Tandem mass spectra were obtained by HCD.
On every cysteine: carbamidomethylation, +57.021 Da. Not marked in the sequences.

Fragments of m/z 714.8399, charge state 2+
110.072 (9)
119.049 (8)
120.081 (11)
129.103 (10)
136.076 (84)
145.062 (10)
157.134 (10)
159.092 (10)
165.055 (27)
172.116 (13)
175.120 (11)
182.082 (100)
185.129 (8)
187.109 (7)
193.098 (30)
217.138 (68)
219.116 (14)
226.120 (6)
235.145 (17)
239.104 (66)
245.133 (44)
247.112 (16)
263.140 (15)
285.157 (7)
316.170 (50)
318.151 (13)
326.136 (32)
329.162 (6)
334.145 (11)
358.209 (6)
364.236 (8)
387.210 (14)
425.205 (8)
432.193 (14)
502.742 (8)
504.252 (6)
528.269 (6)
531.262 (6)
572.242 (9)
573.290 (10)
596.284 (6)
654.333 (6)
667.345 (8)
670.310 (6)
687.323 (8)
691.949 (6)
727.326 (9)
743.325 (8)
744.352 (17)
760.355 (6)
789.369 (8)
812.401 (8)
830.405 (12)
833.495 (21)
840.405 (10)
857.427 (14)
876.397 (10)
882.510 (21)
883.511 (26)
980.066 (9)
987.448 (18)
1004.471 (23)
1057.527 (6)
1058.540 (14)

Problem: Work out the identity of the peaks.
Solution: 182.082 = y1 +Y, 239.104 = y2 +G, 326.136 = y3 +S, 425.205 = y4 +V, 572.242 = y5 +M(+15.99), 245.133 = b2 +ML, 316.170 = b3 +A, 387.210 = b4 +A, 573.290 = b5 +W, 744.352 = b7 +NG, 1004.471 = b9 +LM(+15.99), 670.310 = b6-NH3, 727.326 = b7-NH3, 840.405 = b8-NH3, 987.448 = b9-NH3, 217.138 = a2, 145.062 = int(SG), 157.134 = int(LA-CO), 185.129 = int(LA), 187.109 = int(VS), 219.116 = int(M(+15.99)V-CO), 247.112 = int(M(+15.99)V), 285.157 = int(NGL), 318.151 = int(GLM(+15.99)), 329.162 = int(AAW), 334.145 = int(M(+15.99)VS), 432.193 = int(NGLM(+15.99)), 136.076 = immonium Y, 159.092 = immonium W

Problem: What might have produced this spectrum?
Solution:
#1 MLAAWNGLM(+15.99)VSGY (secure)

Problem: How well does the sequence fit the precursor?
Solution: Calculation gives m/z 714.8361, hence an error of +5.2 ppm.

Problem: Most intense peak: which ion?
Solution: The identity of the m/z 182.082 peak is y1: the last residue (Y), charge 1+.

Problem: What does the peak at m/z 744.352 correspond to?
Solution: m/z 744.352 is due to b7, that is, the first 7 residues (MLAAWNG), charge 1+.